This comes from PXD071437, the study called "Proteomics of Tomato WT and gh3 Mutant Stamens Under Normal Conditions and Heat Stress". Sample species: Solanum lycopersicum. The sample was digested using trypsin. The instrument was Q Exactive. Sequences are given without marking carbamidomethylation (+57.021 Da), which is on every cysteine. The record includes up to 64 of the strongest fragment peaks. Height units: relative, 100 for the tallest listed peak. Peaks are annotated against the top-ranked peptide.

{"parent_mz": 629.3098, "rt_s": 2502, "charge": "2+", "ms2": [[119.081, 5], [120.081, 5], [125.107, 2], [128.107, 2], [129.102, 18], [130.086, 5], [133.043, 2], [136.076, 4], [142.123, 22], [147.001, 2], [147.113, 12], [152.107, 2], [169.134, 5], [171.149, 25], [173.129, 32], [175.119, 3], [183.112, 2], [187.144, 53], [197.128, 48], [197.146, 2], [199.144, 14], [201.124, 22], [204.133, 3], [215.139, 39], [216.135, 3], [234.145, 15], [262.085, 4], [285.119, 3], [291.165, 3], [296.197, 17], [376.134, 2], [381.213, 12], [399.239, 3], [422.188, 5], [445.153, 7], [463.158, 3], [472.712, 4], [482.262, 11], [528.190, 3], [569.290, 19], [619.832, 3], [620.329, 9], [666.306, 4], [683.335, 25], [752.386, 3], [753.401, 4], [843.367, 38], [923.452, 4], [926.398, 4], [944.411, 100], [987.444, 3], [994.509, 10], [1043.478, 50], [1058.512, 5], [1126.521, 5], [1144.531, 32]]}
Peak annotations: 147.113: y1; 234.145: y2; 381.213: y3; 482.262: y4; 569.290: y5; 683.335: y6; 843.367: y7; 422.188: y7++; 944.411: y8; 472.712: y8++; 1043.478: y9; 1144.531: y10; 215.139: b2; 129.102: y1-H2O; 130.086: y1-NH3; 216.135: y2-H2O; 666.306: y6-NH3; 926.398: y8-H2O; 1126.521: y10-H2O; 197.128: b2-H2O; 296.197: b3-H2O; 187.144: a2; 173.129: int. TV-CO; 183.112: int. TV-H2O; 201.124: int. TV; 262.085: int. TC; 463.158: int. TCNS; 120.081: F immonium; 133.043: C(cam) immonium
Proposed peptides:
1) ITVTCNSTFSK | confident, 99%
PTMs: only the fixed ones; Monoisotopic mass: 1256.6071 Da; Error: -1.6 ppm; Precursor neutral mass: 1256.605 Da